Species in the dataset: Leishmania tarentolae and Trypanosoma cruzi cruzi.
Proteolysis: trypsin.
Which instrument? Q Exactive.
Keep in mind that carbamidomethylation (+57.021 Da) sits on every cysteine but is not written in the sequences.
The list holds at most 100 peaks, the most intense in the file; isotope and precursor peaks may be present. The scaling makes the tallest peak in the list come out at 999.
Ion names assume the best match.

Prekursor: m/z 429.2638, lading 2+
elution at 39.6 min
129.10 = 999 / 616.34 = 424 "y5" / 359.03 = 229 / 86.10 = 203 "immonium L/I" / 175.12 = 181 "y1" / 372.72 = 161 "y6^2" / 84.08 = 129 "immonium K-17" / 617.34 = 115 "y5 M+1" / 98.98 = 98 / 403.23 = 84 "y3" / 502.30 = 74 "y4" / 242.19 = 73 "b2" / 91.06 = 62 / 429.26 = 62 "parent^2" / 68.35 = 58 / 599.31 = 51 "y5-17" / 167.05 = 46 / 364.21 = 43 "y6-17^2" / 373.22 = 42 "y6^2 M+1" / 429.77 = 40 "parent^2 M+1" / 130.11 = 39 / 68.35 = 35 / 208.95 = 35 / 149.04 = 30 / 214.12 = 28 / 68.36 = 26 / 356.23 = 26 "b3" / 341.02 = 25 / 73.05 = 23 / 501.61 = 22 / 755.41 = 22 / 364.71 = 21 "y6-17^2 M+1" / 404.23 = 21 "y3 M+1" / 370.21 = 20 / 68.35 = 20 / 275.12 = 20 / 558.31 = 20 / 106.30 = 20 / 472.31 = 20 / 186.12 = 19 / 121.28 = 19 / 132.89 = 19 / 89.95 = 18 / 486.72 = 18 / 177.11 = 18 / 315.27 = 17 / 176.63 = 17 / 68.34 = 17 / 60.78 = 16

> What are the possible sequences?
  LKNVLDR, 0.95

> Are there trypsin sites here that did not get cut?
1 found, after K2.

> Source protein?
oxoglutarate dehydrogenase (succinyl-transferring) (C3747_85g203, A0A2V2WJP5, Trypanosoma cruzi), residues 637 to 643 (shared; other genes: 3).